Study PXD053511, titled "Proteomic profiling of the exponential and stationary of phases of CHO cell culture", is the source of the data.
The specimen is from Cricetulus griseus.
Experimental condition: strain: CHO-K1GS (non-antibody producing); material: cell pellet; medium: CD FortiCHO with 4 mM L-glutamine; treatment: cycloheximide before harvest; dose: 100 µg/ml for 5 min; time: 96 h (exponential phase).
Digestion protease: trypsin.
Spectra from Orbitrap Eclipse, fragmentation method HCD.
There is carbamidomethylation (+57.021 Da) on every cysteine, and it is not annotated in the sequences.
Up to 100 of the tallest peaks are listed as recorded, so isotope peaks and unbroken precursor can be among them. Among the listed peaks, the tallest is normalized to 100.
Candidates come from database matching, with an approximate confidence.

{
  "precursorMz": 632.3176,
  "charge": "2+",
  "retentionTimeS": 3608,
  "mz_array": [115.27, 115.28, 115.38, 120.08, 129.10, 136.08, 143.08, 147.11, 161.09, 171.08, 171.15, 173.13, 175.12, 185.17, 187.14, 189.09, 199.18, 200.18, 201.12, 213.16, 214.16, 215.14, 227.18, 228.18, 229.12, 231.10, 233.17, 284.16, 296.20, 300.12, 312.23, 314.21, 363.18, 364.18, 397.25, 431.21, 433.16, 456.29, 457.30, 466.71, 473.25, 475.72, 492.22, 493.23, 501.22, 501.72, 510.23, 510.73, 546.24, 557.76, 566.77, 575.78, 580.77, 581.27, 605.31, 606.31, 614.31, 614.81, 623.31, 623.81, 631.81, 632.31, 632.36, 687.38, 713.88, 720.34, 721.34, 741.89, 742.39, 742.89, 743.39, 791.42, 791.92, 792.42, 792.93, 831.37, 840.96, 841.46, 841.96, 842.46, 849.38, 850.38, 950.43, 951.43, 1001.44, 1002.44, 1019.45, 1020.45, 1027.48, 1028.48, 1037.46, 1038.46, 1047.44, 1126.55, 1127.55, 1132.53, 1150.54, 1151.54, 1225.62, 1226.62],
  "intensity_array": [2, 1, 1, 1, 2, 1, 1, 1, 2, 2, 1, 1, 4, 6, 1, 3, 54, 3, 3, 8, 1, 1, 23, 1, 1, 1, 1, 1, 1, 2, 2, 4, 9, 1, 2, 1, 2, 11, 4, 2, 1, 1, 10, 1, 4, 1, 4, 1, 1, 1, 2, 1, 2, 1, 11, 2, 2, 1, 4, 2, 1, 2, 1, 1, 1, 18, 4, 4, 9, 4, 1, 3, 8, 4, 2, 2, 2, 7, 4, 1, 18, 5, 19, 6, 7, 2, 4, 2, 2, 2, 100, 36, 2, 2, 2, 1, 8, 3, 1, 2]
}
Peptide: LLSTEDIEGMR
Conf.: confident
Other candidates: none
Modifications: none; Bond coverage: 9 of 10; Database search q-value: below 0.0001; Neutral mass: 1262.621 Da
Labelled peaks:
1037.46,y9
199.18,a2
1038.46,y9 13C
227.18,b2
950.43,y8
849.38,y7
720.34,y6
605.31,y5
492.22,y4
363.18,y3
1150.54,y10
951.43,y8 13C
850.38,y7 13C
175.12,y1
721.34,y6 13C
623.31,precursor-H2O 2+
1019.45,y9-H2O
314.21,b3
510.23,y9-H2O 2+
200.18,a2 13C
1151.54,y10 13C
189.09,internal ST
201.12,internal LS
466.71,y8-H2O 2+
171.08,internal ST-H2O
1020.45,y9-H2O 13C
623.81,precursor-H2O 2+ 13C
433.16,internal STED
606.31,y5 13C
831.37,y7-H2O
161.09,internal ST-CO
566.77,y10-H2O 2+
397.25,b4-H2O
228.18,b2 13C
296.20,b3-H2O
510.73,y9-H2O 2+ 13C
475.72,y8 2+
493.23,y4 13C
575.78,y10 2+
364.18,y3 13C
431.21,internal LSTE
173.13,internal LS-CO
231.10,internal TE
229.12,internal DI
1132.53,y10-H2O